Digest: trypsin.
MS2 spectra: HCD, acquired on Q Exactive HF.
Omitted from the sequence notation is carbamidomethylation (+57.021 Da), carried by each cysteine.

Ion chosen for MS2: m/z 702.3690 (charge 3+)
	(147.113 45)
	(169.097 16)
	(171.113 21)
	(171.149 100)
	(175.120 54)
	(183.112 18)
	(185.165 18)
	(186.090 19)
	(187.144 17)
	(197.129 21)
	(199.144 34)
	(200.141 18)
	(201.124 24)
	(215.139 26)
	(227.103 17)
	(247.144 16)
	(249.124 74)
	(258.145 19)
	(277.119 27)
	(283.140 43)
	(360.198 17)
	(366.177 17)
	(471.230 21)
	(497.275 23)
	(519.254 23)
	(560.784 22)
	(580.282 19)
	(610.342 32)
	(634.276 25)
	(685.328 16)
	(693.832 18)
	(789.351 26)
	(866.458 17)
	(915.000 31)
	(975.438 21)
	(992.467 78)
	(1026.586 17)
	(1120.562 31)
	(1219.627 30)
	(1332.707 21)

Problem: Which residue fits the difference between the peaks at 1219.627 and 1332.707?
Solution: Gap: 113.080 | Match: leucine or isoleucine (L/I) | Residue mass: 113.084

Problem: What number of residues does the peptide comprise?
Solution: Residue count: 19.

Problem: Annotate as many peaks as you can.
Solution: 175.120: y1, 187.144: internal TL-28, 197.129: internal TL-18, 215.139: internal TL, 227.103: internal EP, 249.124: a2, 277.119: b2, 283.140: internal PGQ, 497.275: internal PGQTL, 519.254: y4, 560.784: y10(2+), 634.276: y5, 866.458: y16(2+), 915.000: y17(2+), 975.438: y9-17, 992.467: y9, 1120.562: y10, 1219.627: y11, 1332.707: y12

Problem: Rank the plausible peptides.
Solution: FEPGQTLIVKGSTIDESQR (confidence 0.99)

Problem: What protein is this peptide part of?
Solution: 32 kDa beta-galactoside-binding lectin (lec-1, P36573, Caenorhabditis elegans), residues 21 to 39.

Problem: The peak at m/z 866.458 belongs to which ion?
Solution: The peak at m/z 866.458 comes from y16(2+), that is, the last 16 residues (GQTLIVKGSTIDESQR), charge 2+.